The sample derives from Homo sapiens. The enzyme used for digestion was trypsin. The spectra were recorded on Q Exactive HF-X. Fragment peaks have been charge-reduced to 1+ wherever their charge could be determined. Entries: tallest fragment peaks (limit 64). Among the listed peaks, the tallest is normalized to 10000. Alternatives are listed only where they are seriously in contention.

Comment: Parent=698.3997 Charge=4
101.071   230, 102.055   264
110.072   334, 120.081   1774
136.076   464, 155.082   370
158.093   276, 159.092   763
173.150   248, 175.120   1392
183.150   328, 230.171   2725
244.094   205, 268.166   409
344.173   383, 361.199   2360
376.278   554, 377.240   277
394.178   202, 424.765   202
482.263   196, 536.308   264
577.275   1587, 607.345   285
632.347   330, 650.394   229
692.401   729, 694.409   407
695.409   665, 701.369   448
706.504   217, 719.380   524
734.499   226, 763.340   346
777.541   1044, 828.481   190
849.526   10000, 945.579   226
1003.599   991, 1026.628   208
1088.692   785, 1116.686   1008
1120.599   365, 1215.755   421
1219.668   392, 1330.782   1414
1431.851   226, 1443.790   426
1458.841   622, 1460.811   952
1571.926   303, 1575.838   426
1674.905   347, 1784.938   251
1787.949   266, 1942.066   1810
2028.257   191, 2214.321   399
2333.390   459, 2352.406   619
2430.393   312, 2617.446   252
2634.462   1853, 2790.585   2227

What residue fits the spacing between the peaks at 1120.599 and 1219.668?
Observed difference: 99.069. Matching residue: valine (V). Residue mass: 99.068.

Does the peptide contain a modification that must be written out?
Reportable modification: yes; a TMT 6/10/11-plex tag on the N-terminus, a TMT 6/10/11-plex tag on K2 and a TMT 6/10/11-plex tag on K12.

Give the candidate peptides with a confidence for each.
- [TMT6plex]-FK[TMT6plex]DPGLVDQLVK[TMT6plex]ADSEWR (prob. 99%)

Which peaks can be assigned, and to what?
imm(Q) at 101.071, imm(E) at 102.055, imm(F) at 120.081, internal-PG at 155.082, y1-NH3 at 158.093, imm(W) at 159.092, y1 at 175.120, tag ion at 230.171, internal-DQ at 244.094, internal-PGL at 268.166, y2-NH3 at 344.173, y2 at 361.199, b1 at 377.240, internal-PGLVD at 482.263, y4 at 577.275, a2 at 706.504, b2 at 734.499, y6 at 763.340, b3 at 849.526, b5 at 1003.599, a6 at 1088.692, b6 at 1116.686, y7 at 1120.599, b7 at 1215.755, y8 at 1219.668, b8 at 1330.782, y10-NH3 at 1443.790, b9 at 1458.841, y10 at 1460.811, b10 at 1571.926, y11 at 1575.838, y12 at 1674.905, y15 at 1942.066, b12 at 2028.257, b14 at 2214.321, b16 at 2430.393, prec at 2790.585

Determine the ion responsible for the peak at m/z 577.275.
For m/z 577.275, the assignment is y4: the last 4 residues (SEWR), charge 1+.

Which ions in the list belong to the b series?
b1, b2, b3, b5, b6, b7, b8, b9, b10, b12, b14 and b16.